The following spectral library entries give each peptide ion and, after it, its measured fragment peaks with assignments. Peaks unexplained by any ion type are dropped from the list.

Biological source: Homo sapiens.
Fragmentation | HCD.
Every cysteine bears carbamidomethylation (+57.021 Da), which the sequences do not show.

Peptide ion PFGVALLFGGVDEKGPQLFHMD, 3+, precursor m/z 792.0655
110.072 33.01 "imm H"
120.081 39.03 "imm F"
185.129 10.94 "internal AL"
217.134 100.00 "a2"
228.134 20.62 "internal GVA"
245.129 43.46 "b2"
265.086 8.25 "y2"
269.107 14.81 "internal HM"
285.134 12.59 "internal FH"
298.212 12.29 "internal ALL"
302.150 70.93 "b3"
341.219 17.20 "internal GVAL"
373.224 51.77 "a4"
401.218 36.86 "b4"
402.144 54.20 "y3"
444.262 18.99 "a5"
472.255 31.24 "b5"
549.213 18.42 "y4"
557.346 15.38 "a6"
585.340 33.27 "b6"
662.294 8.52 "y5"
670.429 8.00 "a7"
698.425 20.32 "b7"
765.356 17.99 "y14 2+"
838.891 33.01 "y15 2+"
887.407 19.22 "y7"
895.425 23.94 "y16 2+"
944.429 41.46 "y8"
951.974 15.46 "y17 2+"
987.494 27.78 "y18 2+"
1065.540 21.66 "y20 2+"
1072.528 14.86 "y9"
1139.074 10.10 "y21 2+"
1139.572 16.38 "y21 2+ 13C"
1201.568 13.15 "y10"
1316.593 16.46 "y11"
1472.689 8.85 "y13"
1529.705 23.56 "y14"
1676.777 17.53 "y15"
Estimated confidence: 99%